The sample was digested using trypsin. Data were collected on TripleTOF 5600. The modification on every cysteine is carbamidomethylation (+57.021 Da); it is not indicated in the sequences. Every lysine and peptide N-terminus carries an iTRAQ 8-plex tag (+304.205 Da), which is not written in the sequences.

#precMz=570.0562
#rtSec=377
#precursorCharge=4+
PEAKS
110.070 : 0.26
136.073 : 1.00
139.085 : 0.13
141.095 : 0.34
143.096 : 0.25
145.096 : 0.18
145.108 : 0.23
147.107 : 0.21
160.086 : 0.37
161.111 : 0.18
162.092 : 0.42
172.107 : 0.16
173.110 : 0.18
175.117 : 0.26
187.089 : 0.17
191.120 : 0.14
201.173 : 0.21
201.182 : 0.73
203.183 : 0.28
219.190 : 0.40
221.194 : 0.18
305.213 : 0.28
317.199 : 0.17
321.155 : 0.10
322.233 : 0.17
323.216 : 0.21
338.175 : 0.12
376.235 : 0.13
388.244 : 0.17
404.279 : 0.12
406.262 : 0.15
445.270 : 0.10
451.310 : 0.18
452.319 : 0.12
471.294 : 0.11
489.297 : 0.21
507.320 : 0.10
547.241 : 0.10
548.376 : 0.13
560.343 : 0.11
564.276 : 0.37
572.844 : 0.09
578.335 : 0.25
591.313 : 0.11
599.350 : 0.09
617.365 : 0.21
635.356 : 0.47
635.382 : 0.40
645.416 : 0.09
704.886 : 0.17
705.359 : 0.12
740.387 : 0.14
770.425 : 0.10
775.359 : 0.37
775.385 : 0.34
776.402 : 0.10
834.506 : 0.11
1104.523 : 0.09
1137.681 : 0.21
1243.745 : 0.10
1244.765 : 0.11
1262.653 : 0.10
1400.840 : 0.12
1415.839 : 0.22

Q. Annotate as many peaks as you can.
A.
136.073 → imm Y
175.117 → y1+
305.213 → whole tag
321.155 → y2-NH3+
338.175 → y2+
406.262 → b1+
489.297 → b2-H2O+
547.241 → y4-NH3+
560.343 → b3-H2O+
564.276 → y4+
578.335 → b3+
617.365 → b4-H2O+
635.356 → b4+
704.886 → y10++
740.387 → y11++
775.385 → y6+

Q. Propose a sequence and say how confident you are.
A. TTAGYAGGSKPNPEYR - secure, 99%